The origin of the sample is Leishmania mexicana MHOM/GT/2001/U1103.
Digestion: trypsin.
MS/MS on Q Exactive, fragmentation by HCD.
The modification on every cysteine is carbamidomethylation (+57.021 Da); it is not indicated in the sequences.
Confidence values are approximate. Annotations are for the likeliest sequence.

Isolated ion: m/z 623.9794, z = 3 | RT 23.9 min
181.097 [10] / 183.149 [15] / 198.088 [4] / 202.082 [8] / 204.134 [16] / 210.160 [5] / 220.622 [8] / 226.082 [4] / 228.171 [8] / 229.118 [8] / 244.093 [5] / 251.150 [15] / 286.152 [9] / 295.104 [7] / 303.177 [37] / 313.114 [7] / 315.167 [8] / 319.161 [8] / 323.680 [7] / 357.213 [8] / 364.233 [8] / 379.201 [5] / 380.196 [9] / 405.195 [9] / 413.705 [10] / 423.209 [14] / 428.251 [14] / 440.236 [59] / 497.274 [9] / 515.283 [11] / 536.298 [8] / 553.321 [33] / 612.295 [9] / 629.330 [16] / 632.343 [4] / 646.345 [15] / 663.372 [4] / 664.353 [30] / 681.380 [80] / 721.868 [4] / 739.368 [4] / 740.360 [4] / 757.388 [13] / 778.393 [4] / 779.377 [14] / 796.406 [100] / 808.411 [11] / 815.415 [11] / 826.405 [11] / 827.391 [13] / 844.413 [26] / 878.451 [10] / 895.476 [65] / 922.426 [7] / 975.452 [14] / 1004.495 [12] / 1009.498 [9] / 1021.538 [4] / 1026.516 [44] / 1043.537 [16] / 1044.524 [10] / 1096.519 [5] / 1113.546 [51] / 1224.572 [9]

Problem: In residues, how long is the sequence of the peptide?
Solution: 16 residues.

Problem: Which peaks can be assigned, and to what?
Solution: 303.177 y2+ +QR, 440.236 y3+ +H, 220.622 y3++, 553.321 y4+ +L, 681.380 y5+ +Q, 796.406 y6+ +D, 895.476 y7+ +V, 1026.516 y8+ +M, 1113.546 y9+ +S, 228.171 b2+ +KV, 357.213 b3+ +E, 428.251 b4+ +A, 515.283 b5+ +S, 629.330 b6+ +N, 315.167 b6++, 757.388 b7+ +Q, 379.201 b7++, 844.413 b8+ +S, 975.452 b9+ +M, 286.152 y2-NH3+, 423.209 y3-NH3+, 536.298 y4-NH3+, 664.353 y5-NH3+, 778.393 y6-H2O+, 779.377 y6-NH3+, 878.451 y7-NH3+, 1009.498 y8-NH3+, 1096.519 y9-NH3+, 1224.572 y10-NH3+, 210.160 b2-H2O+, 497.274 b5-H2O+, 612.295 b6-NH3+, 739.368 b7-H2O+, 740.360 b7-NH3+, 826.405 b8-H2O+, 827.391 b8-NH3+, 413.705 b8-H2O++, 202.082 internal SN, 229.118 internal VE, 244.093 internal DQ, 251.150 internal LH

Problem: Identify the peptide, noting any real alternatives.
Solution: KVEASNQSMVDQLHQR 99%

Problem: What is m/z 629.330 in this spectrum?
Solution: That's b6+ at m/z 629.330, in other words the first 6 residues (KVEASN), charge 1+.

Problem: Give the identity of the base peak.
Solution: The ion y6+ accounts for m/z 796.406: the last 6 residues (DQLHQR), charge 1+.